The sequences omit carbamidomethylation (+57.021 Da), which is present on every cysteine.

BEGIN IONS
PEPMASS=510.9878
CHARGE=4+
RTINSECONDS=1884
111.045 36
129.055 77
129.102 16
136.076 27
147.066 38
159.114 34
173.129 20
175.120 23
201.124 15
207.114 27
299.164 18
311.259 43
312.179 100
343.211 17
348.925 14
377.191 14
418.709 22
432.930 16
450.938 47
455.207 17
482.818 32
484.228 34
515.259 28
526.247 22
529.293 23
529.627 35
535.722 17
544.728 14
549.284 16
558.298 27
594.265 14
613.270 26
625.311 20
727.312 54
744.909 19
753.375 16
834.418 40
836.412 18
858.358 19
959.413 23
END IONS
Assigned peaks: 175.12: y(1); 312.18: y(2); 484.23: y(4); 613.27: y(5); 727.31: y(6); 858.36: y(7); 959.41: y(8); 544.73: y(9) 2+; 594.27: y(10) 2+; 455.21: b(4); 526.25: b(5); 625.31: b(6); 753.38: b(7); 377.19: b(7) 2+; 535.72: y(9)-H2O 2+; 836.41: b(8)-H2O; 418.71: b(8)-H2O 2+; 173.13: int(TV-CO); 201.12: int(TV)
First choice: IM[Oxidation]GHAVQTVETMNEGDHR
Confidence: very high, 99%
Modified residues: oxidation on M2 | Calculated monoisotopic mass: 2039.9153 Da | Precursor mass error: +3.3 ppm | Explained intensity: 44% | Backbone bonds with an ion: 13 of 17 | Protein match: Gem-associated protein 6 (GEMIN6, Q8WXD5) | Residues: 60-77 | Species: Homo sapiens | Precursor neutral mass: 2039.922 Da | Residues whose order the peaks leave open: I1-H4, G15-D16

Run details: This sample is of Homo sapiens origin. How were the ions fragmented? By HCD.